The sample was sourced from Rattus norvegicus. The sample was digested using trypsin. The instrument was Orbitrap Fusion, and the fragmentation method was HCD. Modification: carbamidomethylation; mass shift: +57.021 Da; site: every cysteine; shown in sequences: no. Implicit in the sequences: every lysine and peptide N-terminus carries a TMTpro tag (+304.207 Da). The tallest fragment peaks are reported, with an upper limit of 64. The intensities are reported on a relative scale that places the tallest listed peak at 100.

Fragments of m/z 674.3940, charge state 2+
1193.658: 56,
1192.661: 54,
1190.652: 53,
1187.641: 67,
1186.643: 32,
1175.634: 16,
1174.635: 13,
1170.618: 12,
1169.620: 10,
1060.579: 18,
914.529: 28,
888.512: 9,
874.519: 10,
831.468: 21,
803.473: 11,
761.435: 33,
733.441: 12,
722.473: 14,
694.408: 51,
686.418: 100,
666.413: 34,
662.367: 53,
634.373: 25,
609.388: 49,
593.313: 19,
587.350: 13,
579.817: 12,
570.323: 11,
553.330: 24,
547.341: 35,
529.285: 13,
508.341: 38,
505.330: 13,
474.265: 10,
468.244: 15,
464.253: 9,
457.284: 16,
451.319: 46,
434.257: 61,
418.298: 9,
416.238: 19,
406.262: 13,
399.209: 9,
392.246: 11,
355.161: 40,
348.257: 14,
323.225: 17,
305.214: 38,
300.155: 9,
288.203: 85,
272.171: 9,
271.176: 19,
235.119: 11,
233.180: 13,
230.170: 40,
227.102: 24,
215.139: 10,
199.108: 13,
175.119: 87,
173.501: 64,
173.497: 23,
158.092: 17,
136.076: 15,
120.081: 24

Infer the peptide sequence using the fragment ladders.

The precursor ion at m/z 674.3940 carries charge 2+, so its neutral mass is 1346.773 Da.

Stepping through the y ions from the C-terminus, beginning from water plus a proton (19.018):
y1 175.119: +156.101 = R
y2 288.203: +113.084 = L/I
y ion 474.265: +186.062 = perhaps W, or A + D, or E + G (order unknown)
y ion 587.350: +113.085 = L/I
y ion 686.418: +99.068 = V
y ion 914.529: +228.111 = perhaps D + L/I, or E + V, or M + P (order unknown)
Gap between the last y ion and the whole peptide (MH+): 433.25 = E with the terminal +304.21

Stepping through the b ions from the N-terminus, beginning from a proton (1.007):
b1 434.257: +433.250 = E with the terminal +304.21
b2 547.341: +113.084 = L/I
b3 662.367: +115.026 = D
b4 761.435: +99.068 = V
b5 874.519: +113.084 = L/I
b ion 1060.579: +186.060 = perhaps W, or A + D, or E + G (order unknown)
MH+ minus water minus the last b ion: 269.19 = perhaps L/I + R (order unknown)

Partial sequence: ELDVL{186.060}LR. L is written for L/I.

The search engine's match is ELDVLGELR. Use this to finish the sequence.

The gap of 186.060 is GE, calculated 186.064.
Peptide mass: 1346.773 Da (calculated).

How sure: secure, 99%
Annotation: 175.119 = y1; 288.203 = y2; 474.265 = y4; 587.350 = y5; 686.418 = y6; 914.529 = y8; 434.257 = b1; 547.341 = b2; 662.367 = b3; 761.435 = b4; 874.519 = b5; 1060.579 = b7; 158.092 = y1-NH3; 271.176 = y2-NH3; 570.323 = y5-NH3; 406.262 = a1; 634.373 = a3; 733.441 = a4; 300.155 = internal LGE; 305.214 = whole tag